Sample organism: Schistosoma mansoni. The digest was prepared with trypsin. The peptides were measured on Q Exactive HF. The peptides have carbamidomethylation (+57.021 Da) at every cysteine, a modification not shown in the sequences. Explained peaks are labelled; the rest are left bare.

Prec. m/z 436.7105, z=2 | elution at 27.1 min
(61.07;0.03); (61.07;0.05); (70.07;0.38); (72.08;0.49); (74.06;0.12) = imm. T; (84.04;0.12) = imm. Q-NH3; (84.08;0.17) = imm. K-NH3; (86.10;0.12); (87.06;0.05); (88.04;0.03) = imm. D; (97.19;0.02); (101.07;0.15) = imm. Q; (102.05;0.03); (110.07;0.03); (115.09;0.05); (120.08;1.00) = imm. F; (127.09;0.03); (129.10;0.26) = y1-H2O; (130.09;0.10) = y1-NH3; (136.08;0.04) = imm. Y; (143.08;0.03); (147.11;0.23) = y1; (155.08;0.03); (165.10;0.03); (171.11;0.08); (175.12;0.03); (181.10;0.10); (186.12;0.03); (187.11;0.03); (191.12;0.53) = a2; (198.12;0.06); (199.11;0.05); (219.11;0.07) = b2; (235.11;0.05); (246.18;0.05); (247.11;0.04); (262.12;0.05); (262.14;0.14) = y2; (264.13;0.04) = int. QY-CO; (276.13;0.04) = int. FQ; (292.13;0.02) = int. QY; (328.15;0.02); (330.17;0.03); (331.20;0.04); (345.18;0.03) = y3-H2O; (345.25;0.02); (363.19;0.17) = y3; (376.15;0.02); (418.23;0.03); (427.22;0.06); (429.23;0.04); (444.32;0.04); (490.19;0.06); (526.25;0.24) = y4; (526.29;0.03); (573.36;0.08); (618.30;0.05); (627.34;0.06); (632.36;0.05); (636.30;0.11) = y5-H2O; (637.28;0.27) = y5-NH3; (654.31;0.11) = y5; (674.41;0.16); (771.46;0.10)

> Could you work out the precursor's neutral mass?
M = (m/z − 1.00728) × 2 = 871.406 Da.

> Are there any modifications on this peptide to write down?
No, nothing to report.

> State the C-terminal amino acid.
Lysine (K)

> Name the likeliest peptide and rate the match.
AFQYTDK (0.99)

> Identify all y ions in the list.
y1, y2, y3, y4 and y5.

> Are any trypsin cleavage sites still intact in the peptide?
There are none.

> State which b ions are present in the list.
b2.

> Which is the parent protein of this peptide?
Thioredoxin peroxidase (G4LXH7), residues 182 to 188 (shared; other genes: 1).